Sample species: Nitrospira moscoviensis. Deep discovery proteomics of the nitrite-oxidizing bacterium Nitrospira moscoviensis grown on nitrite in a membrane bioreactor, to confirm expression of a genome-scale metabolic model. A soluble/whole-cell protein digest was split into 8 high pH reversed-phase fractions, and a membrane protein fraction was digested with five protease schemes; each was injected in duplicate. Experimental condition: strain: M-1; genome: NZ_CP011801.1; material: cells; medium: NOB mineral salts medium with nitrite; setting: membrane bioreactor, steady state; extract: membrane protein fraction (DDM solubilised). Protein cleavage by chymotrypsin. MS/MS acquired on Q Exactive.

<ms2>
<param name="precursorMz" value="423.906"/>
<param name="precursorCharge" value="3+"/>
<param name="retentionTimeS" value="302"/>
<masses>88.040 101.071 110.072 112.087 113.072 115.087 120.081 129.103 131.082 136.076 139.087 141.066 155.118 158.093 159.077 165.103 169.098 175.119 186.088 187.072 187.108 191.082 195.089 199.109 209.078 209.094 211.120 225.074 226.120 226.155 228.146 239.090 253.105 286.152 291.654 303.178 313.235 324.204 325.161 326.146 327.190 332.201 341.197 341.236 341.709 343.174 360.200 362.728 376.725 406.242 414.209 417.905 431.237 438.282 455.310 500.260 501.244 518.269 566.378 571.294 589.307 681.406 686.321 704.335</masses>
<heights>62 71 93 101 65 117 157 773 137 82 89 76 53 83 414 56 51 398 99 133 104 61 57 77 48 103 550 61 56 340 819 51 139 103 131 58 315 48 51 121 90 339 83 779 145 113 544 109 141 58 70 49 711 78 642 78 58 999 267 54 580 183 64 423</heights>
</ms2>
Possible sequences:
1. ARIPKDASAGQR - 0.90
Mods: none
Formula: C52H92N20O17
Calculated monoisotopic mass: 1268.6949 Da
Explained intensity: 66%
Cleavages seen: 9 of 11
Measured neutral mass: 1268.696 Da
Residues the ladder does not order: A1-R2, I3-P4
Labelled peaks: D immonium 88.040; Q immonium 101.071; R-NH3 immonium 112.087; internal AS-CO 131.082; internal AS-H2O 141.066; y1-NH3 158.093; internal AS 159.077; y1 175.119; internal GQ 186.088; internal DA 187.072; b2-NH3 211.120; internal PK 226.155; b2 228.146; y2-NH3 286.152; y2 303.178; a3 313.235; b3-NH3 324.204; b6-H2O 2+ 332.201; y3-NH3 343.174; y3 360.200; b7 2+ 376.725; y4-NH3 414.209; parent-H2O 3+ 417.905; y4 431.237; b4 438.282; y5-H2O 500.260; y5-NH3 501.244; y5 518.269; b5 566.378; y6-H2O 571.294; y6 589.307; b6 681.406; y7-H2O 686.321; y7 704.335